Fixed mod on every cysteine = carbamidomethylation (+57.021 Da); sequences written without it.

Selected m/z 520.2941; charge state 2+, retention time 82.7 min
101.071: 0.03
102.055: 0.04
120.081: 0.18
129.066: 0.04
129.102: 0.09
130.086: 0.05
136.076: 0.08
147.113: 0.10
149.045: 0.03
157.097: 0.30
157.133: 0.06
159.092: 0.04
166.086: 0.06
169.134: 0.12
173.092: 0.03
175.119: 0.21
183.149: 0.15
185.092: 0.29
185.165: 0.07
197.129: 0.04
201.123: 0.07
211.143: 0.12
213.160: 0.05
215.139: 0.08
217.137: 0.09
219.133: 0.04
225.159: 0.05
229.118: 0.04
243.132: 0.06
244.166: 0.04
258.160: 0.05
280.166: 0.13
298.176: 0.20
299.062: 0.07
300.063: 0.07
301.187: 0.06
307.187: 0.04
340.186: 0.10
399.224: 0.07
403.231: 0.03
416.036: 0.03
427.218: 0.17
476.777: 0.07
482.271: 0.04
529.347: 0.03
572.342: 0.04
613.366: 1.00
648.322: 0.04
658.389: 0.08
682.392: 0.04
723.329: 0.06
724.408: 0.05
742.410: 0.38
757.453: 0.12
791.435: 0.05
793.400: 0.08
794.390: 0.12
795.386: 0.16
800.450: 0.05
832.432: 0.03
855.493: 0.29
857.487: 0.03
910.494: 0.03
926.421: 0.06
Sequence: SPLEPLLDR (prob. 65%); SPLEPILDR (prob. 35%)
Leucine and isoleucine cannot be told apart here.
Annotation under the best match:
m/z 102.055: E immonium
m/z 157.097: a2
m/z 175.119: y1
m/z 183.149: PL-CO internal
m/z 185.092: b2
m/z 201.123: LD-CO internal
m/z 211.143: PL internal
m/z 215.139: LE-CO internal
m/z 229.118: LD internal
m/z 243.132: LE internal
m/z 280.166: b3-H2O
m/z 298.176: b3
m/z 307.187: y5^2+
m/z 340.186: PLE internal
m/z 399.224: a4
m/z 403.231: y3
m/z 427.218: b4
m/z 476.777: y8^2+
m/z 613.366: y5
m/z 742.410: y6
m/z 855.493: y7

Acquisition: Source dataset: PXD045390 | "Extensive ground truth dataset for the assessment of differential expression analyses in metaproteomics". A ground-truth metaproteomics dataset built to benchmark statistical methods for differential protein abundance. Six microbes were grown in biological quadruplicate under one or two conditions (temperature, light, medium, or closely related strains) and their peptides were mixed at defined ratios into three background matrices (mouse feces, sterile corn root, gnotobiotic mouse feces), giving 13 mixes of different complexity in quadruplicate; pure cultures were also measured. Digest: trypsin. Mass spectrometer: Orbitrap Exploris 480. Fragmentation method: HCD.